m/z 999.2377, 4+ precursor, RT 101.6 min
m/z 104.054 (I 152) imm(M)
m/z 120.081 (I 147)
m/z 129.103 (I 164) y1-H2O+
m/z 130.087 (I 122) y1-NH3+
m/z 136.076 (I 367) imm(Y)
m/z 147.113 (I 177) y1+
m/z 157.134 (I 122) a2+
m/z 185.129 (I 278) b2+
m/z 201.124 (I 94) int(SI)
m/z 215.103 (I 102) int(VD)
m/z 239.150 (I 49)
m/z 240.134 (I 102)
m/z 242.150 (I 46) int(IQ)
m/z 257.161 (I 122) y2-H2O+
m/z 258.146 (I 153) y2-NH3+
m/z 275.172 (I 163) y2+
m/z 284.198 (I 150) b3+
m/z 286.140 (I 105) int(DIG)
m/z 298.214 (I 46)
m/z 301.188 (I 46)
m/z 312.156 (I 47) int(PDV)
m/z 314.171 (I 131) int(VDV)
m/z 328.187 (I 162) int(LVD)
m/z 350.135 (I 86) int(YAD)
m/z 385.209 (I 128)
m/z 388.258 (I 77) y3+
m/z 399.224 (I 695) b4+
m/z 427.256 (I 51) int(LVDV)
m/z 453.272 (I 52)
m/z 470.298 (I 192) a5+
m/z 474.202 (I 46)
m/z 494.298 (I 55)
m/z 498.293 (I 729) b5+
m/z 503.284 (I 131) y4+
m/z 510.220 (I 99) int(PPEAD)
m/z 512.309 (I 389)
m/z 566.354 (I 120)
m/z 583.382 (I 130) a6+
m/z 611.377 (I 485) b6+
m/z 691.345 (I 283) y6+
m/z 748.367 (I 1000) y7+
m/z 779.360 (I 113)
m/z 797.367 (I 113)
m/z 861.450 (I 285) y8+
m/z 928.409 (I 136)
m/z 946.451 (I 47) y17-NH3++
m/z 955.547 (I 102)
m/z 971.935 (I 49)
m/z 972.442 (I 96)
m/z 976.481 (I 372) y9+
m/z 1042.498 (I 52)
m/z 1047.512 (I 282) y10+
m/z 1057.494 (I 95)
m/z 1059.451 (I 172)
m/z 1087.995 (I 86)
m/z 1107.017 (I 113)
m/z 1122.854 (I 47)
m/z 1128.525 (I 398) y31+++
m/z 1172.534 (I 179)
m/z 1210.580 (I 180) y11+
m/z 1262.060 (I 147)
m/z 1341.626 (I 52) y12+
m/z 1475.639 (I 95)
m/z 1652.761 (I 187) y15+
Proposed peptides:
* ALVDVLPPEADSSIMMLTSDQKPDVMYADIGGMDIQK [90%]
Monoisotopic mass: 3992.9131 Da; Species: Homo sapiens; Precursor neutral mass: 3992.922 Da

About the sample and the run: Organism(s): Homo sapiens. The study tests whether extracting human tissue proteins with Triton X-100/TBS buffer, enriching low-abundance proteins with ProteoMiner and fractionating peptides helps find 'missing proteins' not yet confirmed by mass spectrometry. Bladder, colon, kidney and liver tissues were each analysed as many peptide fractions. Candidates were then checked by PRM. The sample: material: kidney tissue; method: LC-MS/MS, Q Exactive HF. MS2 fragmentation method: HCD.